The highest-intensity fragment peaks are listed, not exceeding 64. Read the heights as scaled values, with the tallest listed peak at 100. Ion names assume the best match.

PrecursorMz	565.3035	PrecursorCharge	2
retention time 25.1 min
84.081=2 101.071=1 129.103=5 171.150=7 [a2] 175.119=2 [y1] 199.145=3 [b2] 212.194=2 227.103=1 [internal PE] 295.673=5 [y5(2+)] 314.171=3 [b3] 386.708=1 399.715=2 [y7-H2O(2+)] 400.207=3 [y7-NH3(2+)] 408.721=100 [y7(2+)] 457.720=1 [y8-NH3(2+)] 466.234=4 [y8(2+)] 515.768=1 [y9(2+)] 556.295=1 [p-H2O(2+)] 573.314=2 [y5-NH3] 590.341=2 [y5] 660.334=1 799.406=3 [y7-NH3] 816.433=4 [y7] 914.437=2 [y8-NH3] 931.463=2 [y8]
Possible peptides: {"VVDPETGRTR": "secure"}
Monoisotopic mass: 1128.5887 Da
Precursor mass error: +3.3 ppm
Matched intensity: 92%
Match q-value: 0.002
Protein match: ADP-ribosylation factor-like protein 6-interacting protein 4 (ARL6IP4, Q66PJ3)
Organism: Homo sapiens
Residues whose order the peaks leave open: P4-E5, T6-T9

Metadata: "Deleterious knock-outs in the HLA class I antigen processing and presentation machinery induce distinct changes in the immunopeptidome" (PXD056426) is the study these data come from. Material from Homo sapiens was analysed. The peptides were analyzed without enzymatic digestion. Mass spectrometer Q Exactive HF, fragmentation HCD.